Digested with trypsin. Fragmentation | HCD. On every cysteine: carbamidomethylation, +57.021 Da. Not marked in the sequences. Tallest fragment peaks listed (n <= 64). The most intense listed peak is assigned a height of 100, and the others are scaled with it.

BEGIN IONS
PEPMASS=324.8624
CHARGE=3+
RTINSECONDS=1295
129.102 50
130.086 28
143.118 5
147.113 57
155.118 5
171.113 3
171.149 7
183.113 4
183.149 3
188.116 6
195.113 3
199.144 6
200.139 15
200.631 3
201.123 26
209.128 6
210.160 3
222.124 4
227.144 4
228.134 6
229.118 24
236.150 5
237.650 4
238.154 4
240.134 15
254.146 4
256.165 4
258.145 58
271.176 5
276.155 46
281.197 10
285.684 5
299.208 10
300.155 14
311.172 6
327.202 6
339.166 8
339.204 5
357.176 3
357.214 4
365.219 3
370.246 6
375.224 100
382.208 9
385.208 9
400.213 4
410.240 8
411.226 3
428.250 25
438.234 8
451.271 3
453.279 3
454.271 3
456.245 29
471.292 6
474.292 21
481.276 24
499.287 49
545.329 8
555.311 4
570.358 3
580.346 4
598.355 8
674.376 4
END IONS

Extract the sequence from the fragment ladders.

Precursor m/z = 324.8624, charge = 3+, neutral mass = 971.565 Da.

Reading from the C-terminal end, the y series starts at water plus a proton (19.018):
y1 147.113: +128.095 = K
y2 276.155: +129.042 = E
y3 375.224: +99.069 = V
y4 474.292: +99.068 = V
y5 545.329: +71.037 = A
y6 674.376: +129.047 = E
MH+ minus the last y ion: 298.20 = a stretch that the mass alone does not identify

b ladder as read from the N-terminus, with a proton (1.007) as the base:
b2 200.139: +199.132 = possibly A + K
b3 299.208: +99.069 = V
b4 428.250: +129.042 = E
b5 499.287: +71.037 = A
b6 598.355: +99.068 = V
Subtract the last b ion from the whole peptide (MH+, less water): 356.21 = a stretch that the mass alone does not identify

These steps get as far as [199.132]VEAVVEK, leaving the gaps open.

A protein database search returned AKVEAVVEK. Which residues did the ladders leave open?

AK accounts for the 199.132 gap (calc. 199.132).
Its calculated mass is 971.565 Da, and the precursor gives 971.565.

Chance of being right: 0.99
Assignments: 129.102 (y1-H2O), 130.086 (y1-NH3), 143.118 (int(AV-CO)), 147.113 (y1), 171.113 (int(AV)), 171.149 (int(VV-CO)), 183.113 (b2-NH3), 188.116 (y3²⁺), 199.144 (int(VV)), 200.139 (b2), 201.123 (int(VE-CO)), 229.118 (int(VE)), 237.650 (y4²⁺), 258.145 (y2-H2O), 276.155 (y2), 281.197 (b3-H2O), 299.208 (b3), 300.155 (int(VEA)), 357.214 (y3-H2O), 375.224 (y3), 410.240 (b4-H2O), 411.226 (b4-NH3), 428.250 (b4), 451.271 (y8²⁺), 471.292 (a5), 474.292 (y4), 481.276 (b5-H2O), 499.287 (b5), 545.329 (y5), 570.358 (a6), 580.346 (b6-H2O), 598.355 (b6), 674.376 (y6)